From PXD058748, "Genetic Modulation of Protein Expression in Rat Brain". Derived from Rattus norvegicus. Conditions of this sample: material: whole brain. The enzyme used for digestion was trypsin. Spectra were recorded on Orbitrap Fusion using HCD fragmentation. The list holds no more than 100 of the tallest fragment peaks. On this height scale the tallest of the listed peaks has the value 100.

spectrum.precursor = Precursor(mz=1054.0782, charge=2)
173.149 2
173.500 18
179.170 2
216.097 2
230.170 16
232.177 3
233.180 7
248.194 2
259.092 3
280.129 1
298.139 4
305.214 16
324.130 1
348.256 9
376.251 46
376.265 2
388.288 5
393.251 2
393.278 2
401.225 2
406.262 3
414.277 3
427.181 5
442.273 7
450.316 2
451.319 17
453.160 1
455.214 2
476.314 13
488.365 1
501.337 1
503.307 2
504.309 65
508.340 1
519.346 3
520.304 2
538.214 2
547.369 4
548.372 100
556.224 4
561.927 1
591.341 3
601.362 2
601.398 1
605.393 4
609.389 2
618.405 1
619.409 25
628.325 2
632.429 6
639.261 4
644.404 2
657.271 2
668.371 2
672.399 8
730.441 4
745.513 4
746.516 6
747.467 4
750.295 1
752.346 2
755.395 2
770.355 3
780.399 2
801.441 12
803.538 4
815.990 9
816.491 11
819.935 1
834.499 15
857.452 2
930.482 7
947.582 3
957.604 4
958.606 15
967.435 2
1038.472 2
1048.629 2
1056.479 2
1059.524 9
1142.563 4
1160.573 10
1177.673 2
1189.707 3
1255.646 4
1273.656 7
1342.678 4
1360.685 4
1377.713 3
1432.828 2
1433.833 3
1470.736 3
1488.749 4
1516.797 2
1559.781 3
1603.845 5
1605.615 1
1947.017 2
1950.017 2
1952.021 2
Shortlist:
- [+304.2071]-AQPAEEETLSQAPK[+304.2071]: 99%
Modifications: a TMTpro tag on the N-terminus and a TMTpro tag on K14; Chemical formula: C79[13C]14H153N19[15N]4O31; Share of listed intensity explained: 69%; From protein: Rho guanine nucleotide exchange factor 25 (Arhgef25, Q6P720); Neutral mass: 2106.142 Da; Order not shown by the fragments: none
Ions assigned: 216.097: SQ internal, 259.092: EE internal, 280.129: PAE-H2O internal, 298.139: PAE internal, 305.214: whole tag, 348.256: a1, 376.251: b1, 427.181: PAEE internal, 451.319: y1, 476.314: a2, 504.309: b2, 548.372: y2, 556.224: PAEEE internal, 601.362: b3, 601.398: y3-H2O, 619.409: y3, 644.404: a4, 657.271: PAEEET internal, 672.399: b4, 730.441: y4-NH3, 747.467: y4, 801.441: b5, 816.491: y5-H2O, 834.499: y5, 857.452: y13-H2O++, 930.482: b6, 947.582: y6, 1048.629: y7, 1059.524: b7, 1142.563: b8-H2O, 1160.573: b8, 1177.673: y8, 1255.646: b9-H2O, 1273.656: b9, 1342.678: b10-H2O, 1360.685: b10, 1470.736: b11-H2O, 1488.749: b11, 1559.781: b12, 1603.845: y12